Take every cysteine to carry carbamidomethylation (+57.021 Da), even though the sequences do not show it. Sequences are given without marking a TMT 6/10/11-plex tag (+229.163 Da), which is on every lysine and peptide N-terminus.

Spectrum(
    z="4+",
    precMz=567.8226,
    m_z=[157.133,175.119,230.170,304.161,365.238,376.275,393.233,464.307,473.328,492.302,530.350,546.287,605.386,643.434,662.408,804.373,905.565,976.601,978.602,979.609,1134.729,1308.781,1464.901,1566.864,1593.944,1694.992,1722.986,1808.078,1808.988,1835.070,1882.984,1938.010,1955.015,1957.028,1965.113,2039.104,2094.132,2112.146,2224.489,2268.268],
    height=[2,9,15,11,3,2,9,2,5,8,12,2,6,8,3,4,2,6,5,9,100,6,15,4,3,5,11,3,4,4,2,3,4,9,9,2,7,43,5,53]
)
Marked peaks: 175.119 (y1), 304.161 (y2), 546.287 (y4), 804.373 (y6), 1464.901 (b6), 1593.944 (b7), 1722.986 (b8), 1965.113 (b10), 1694.992 (a8), 2268.268 (precursor), 230.170 (whole tag)
Peptide: IEKKYDEELEER
Reliability: 90%
PTMs: only the fixed ones | Monoisotopic mass: 2267.2618 Da | Intensity explained: 33% | Backbone bonds with an ion: 5 of 11 | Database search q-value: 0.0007 | Organism: Homo sapiens | Observed mass: 2267.261 Da

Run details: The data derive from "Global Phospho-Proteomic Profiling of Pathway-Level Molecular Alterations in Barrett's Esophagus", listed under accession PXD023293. Sample organism: Homo sapiens. Experimental condition: material: esophageal biopsy; multiplexed: Barrett's esophagus, paired adjacent normal and non-Barrett's control biopsies. Digestion: trypsin. Which instrument? Q Exactive HF-X. Charge deconvolution was applied to those fragments whose charge was readable.